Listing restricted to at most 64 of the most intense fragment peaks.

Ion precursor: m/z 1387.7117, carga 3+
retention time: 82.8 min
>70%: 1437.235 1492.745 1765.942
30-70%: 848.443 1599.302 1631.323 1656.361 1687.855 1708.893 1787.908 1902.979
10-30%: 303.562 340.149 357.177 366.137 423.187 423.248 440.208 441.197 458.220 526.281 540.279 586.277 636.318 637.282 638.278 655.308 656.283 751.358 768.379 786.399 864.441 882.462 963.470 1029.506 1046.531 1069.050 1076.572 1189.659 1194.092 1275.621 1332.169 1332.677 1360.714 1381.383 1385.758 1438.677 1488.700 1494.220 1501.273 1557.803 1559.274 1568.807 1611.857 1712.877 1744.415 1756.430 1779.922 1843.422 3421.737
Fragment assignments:
ion	m/z
y8	848.44
y9	963.47
y10	1076.57
y11	1189.66
y13	1385.76
y15	1611.86
y16	1708.89
y17	1765.94
y18	1902.98
y20²⁺	1069.05
y22²⁺	1194.09
y23²⁺	1275.62
y24²⁺	1332.17
y26²⁺	1437.24
y27²⁺	1501.27
y28²⁺	1557.80
y29²⁺	1631.32
y30²⁺	1687.86
y31²⁺	1744.42
y32²⁺	1787.91
b3	357.18
b4	458.22
b5	586.28
b7	786.40
b9	1046.53
b28²⁺	1599.30
y27-NH3²⁺	1492.75
y33-NH3²⁺	1843.42
b3-NH3	340.15
b4-H2O	440.21
b4-NH3	441.20
b6-H2O	655.31
b6-NH3	656.28
b7-H2O	768.38
b8-NH3	882.46
b9-NH3	1029.51
prec-H2O³⁺	1381.38
y24²⁺+i	1332.68
Suggested sequence: QDLTQSLIM(ox)IQPILYSYSFHGPPEPVLLDSSSILADR at M+1 (probable)
Matched intensity: 74% | Bonds covered: 22 of 36 | Protein: Protein transport protein Sec23B (SEC23B, Q3SZN2) | Location: 612-648 | Order taken from the database: Q1-L3, P12-I13, S16-Y17, S18-F19, P23-E24, P25-V26, S30-R37

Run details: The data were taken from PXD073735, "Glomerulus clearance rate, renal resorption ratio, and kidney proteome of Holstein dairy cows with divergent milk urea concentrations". Biological source: Bos taurus. Experimental condition: strain: German Holstein; material: kidney cortex and medulla; medium: total mixed ration, 15% crude protein. Digestion enzyme: trypsin. Run on Q Exactive HF.